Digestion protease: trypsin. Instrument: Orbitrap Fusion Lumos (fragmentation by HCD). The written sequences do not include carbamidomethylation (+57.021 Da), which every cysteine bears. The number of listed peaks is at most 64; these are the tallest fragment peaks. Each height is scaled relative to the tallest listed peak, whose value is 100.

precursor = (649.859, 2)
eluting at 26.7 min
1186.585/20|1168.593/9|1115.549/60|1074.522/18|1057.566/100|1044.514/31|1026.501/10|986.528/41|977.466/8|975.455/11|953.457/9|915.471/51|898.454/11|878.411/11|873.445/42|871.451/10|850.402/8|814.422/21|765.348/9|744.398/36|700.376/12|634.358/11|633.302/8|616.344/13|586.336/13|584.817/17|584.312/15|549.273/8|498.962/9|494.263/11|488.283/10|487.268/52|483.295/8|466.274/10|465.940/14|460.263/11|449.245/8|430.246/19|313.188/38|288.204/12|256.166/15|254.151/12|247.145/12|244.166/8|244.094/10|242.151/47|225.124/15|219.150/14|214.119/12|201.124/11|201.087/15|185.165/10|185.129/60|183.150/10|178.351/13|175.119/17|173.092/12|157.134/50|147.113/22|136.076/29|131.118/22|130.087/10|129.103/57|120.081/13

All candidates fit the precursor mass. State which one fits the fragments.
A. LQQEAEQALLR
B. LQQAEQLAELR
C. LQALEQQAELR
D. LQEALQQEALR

C

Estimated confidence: high
Interpreted peaks: 175.12 y1+, 288.20 y2+, 488.28 y4+, 616.34 y5+, 744.40 y6+, 873.45 y7+, 986.53 y8+, 1057.57 y9+, 242.15 b2+, 313.19 b3+, 1168.59 y10-NH3+, 584.31 y10-H2O++, 225.12 b2-NH3+, 584.82 y10-H2O++ isotope
Apparently also in the isolation window: LAAETNNVGPWK/2 at m/z 650.34, with 147.11 y1+, 185.13 b2+, 256.17 b3+, 430.25 y3+, 487.27 y4+, 586.34 y5+, 700.38 y6+, 814.42 y7+, 915.47 y8+, 1044.51 y9+, 1115.55 y10+, 1186.59 y11+